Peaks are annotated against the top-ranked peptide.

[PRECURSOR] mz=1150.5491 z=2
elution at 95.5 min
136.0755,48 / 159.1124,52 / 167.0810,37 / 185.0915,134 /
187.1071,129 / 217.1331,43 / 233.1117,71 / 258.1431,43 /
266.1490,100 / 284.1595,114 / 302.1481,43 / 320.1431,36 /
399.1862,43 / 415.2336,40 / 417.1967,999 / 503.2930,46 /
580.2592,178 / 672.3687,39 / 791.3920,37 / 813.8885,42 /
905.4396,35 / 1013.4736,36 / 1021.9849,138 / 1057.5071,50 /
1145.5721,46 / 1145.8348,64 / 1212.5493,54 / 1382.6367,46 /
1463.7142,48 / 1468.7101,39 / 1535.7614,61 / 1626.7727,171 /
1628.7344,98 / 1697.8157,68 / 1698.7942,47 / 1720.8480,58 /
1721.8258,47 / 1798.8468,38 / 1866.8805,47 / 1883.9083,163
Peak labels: 233.1117 [y2] | 320.1431 [y3] | 417.1967 [y4] | 580.2592 [y5] | 1468.7101 [y13] | 1628.7344 [y14] | 1798.8468 [y16] | 1021.9849 [y18 2+] | 1057.5071 [y19 2+] | 187.1071 [b2] | 258.1431 [b3] | 672.3687 [b7] | 1535.7614 [b14] | 1720.8480 [b16] | 1883.9083 [b17] | 399.1862 [y4-H2O] | 1013.4736 [y18-NH3 2+] | 1866.8805 [b17-NH3] | 159.1124 [a2] | 167.0810 [int(PS-H2O)] | 185.0915 [int(PS)] | 266.1490 [int(PSV-H2O)] | 284.1595 [int(PSV)] | 302.1481 [int(PFG)] | 415.2336 [int(VAPF)] | 136.0755 [immonium Y]
Match: SVAPFGLC[Carbamidomethyl]FNSNKINAYPSVD
Confidence: confident, 99%
Competing matches: none
Mods: carbamidomethylation on C8; Elemental formula: C103H154N26O32S; Calculated monoisotopic mass: 2299.0943 Da; Precursor mass error: -4.6 ppm; Explained intensity: 78%; Cleavages seen: 10 of 20; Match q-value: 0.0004; Observed mass: 2299.084 Da

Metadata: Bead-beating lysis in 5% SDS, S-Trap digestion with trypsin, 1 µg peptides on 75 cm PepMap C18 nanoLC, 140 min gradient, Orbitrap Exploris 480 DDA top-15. Sample conditions: material: tempeh; extract: SDS lysate, S-Trap tryptic peptides. Proteins were cut into peptides with trypsin. The fragmentation method was HCD, and the measurements were made on Orbitrap Exploris 480.